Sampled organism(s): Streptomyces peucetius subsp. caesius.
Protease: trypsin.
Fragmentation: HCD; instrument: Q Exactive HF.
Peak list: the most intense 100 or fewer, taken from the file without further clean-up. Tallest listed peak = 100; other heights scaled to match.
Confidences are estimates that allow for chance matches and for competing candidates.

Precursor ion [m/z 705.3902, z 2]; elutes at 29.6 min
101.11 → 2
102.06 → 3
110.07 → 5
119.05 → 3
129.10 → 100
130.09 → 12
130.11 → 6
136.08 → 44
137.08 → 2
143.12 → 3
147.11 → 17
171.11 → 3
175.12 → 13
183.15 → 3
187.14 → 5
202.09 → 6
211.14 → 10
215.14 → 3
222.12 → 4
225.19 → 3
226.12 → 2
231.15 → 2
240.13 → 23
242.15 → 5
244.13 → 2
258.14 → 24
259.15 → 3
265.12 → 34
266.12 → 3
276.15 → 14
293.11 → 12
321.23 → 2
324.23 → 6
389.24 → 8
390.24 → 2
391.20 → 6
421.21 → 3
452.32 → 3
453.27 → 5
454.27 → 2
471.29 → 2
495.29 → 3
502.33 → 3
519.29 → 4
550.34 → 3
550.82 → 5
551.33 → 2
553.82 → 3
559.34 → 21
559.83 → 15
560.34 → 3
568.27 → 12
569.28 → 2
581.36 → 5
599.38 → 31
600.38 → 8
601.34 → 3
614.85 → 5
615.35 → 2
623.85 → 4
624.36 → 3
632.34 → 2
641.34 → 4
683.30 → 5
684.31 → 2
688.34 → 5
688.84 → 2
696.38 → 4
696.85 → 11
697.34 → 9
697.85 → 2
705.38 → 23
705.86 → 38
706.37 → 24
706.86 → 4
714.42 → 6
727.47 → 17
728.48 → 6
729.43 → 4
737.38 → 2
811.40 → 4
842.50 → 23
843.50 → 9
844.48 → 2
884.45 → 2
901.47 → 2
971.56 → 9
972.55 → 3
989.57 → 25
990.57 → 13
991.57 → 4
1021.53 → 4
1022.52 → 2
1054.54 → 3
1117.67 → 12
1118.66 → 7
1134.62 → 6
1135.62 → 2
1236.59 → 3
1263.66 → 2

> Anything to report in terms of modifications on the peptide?
No reportable modification.

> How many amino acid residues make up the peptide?
11 residues.

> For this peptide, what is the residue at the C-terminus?
The residue is lysine (K).

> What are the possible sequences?
YEKFDKPLIEK (confidence 0.99)

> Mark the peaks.
| m/z | ion |
|---|---|
| 101.11 | imm(K) |
| 102.06 | imm(E) |
| 129.10 | y1-H2O |
| 130.09 | y1-NH3 |
| 130.11 | y1-H2O isotope |
| 136.08 | imm(Y) |
| 137.08 | imm(Y) isotope |
| 147.11 | y1 |
| 183.15 | internal PL-CO |
| 211.14 | internal PL |
| 244.13 | internal DK |
| 258.14 | y2-H2O |
| 259.15 | y2-H2O isotope |
| 265.12 | a2 |
| 266.12 | a2 isotope |
| 276.15 | y2 |
| 293.11 | b2 |
| 324.23 | internal PLI |
| 389.24 | y3 |
| 390.24 | y3 isotope |
| 391.20 | internal KFD |
| 421.21 | b3 |
| 452.32 | internal KPLI |
| 453.27 | internal PLIE |
| 454.27 | internal DKPL |
| 495.29 | y8++ |
| 502.33 | y4 |
| 519.29 | internal KFDK |
| 550.34 | y9-H2O++ |
| 550.82 | y9-NH3++ |
| 551.33 | y9-NH3++ isotope |
| 559.34 | y9++ |
| 559.83 | y9++ isotope |
| 560.34 | y9++ 2nd isotope |
| 568.27 | b4 |
| 569.28 | b4 isotope |
| 581.36 | y5-H2O |
| 599.38 | y5 |
| 600.38 | y5 isotope |
| 614.85 | y10-H2O++ |
| 615.35 | y10-H2O++ isotope |
| 623.85 | y10++ |
| 624.36 | y10++ isotope |
| 632.34 | b10++ |
| 683.30 | b5 |
| 696.38 | precursor-H2O++ |
| 705.38 | precursor++ |
| 727.47 | y6 |
| 728.48 | y6 isotope |
| 811.40 | b6 |
| 842.50 | y7 |
| 971.56 | y8-H2O |
| 972.55 | y8-H2O isotope |
| 989.57 | y8 |
| 990.57 | y8 isotope |
| 991.57 | y8 2nd isotope |
| 1021.53 | b8 |
| 1117.67 | y9 |
| 1118.66 | y9 isotope |
| 1134.62 | b9 |
| 1135.62 | b9 isotope |
| 1263.66 | b10 |